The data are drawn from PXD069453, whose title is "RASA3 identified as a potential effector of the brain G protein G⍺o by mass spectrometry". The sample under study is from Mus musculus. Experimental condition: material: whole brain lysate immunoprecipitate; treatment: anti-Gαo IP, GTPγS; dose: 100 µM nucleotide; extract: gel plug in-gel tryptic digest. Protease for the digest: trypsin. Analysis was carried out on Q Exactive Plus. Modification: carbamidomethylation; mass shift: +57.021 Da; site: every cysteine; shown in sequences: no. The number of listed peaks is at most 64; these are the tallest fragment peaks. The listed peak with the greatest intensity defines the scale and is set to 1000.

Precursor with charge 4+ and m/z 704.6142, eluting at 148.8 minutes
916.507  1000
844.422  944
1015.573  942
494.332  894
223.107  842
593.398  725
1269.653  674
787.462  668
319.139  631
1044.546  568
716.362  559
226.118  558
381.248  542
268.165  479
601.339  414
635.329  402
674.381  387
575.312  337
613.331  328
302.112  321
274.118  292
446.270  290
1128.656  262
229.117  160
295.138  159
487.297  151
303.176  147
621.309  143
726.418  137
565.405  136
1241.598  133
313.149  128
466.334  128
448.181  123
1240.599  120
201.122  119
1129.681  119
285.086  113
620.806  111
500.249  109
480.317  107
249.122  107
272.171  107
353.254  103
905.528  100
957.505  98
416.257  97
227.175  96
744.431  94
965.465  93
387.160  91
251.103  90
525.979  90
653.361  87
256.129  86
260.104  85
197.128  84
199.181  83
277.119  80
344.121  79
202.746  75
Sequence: NGFEPASLKEEVGEEAIVELVENGKK (0.90)
Modifications: none
Formula: C123H199N31O44
Intensity explained: 29%
Bonds covered: 9 of 25
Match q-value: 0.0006
Observed mass: 2814.428 Da
Ion assignments:
* 446.27 = y4+
* 575.31 = y5+ +E
* 674.38 = y6+ +V
* 787.46 = y7+ +L
* 916.51 = y8+ +E
* 1015.57 = y9+ +V
* 1128.66 = y10+ +I
* 319.14 = b3+ +NGF
* 448.18 = b4+ +E
* 302.11 = b3-NH3+
* 256.13 = int PAS